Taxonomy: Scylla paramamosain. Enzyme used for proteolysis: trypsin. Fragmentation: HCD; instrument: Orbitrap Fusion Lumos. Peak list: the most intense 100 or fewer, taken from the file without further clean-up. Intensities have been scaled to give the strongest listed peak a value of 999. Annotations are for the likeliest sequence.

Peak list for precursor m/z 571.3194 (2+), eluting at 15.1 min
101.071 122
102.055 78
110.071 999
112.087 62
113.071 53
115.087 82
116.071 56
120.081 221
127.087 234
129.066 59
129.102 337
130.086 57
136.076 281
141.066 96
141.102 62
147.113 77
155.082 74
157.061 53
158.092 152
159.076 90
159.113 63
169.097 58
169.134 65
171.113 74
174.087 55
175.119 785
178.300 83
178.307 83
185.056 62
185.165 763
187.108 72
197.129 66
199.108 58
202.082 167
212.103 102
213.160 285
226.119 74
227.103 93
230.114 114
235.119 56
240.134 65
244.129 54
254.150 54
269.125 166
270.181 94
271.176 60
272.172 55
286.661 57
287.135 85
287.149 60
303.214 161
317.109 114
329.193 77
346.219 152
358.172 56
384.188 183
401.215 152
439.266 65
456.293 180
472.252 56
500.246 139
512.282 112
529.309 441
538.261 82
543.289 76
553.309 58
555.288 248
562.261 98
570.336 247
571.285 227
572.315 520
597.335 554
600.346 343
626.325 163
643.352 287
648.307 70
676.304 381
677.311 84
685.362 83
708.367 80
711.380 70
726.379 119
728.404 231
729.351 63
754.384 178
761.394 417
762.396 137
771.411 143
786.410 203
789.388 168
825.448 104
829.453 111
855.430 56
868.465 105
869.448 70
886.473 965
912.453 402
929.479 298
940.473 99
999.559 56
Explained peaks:
175.119	y1
303.214	y2
529.309	y4
600.346	y5
728.404	y6
829.453	y7
886.473	y8
999.559	y9
158.092	y1-NH3
512.282	y4-NH3
711.380	y6-NH3
868.465	y8-H2O
869.448	y8-NH3
115.087	a1
269.125	int. GTQ-H2O
287.135	int. GTQ
358.172	int. GTQA
101.071	Q immonium
102.055	E immonium
112.087	R-NH3 immonium
Proposed peptides:
1. (carb)-VLGTQAPEKR, low
2. VLGTQAPEK(carb)R, very low
Positional isomers that this scan does not fully resolve.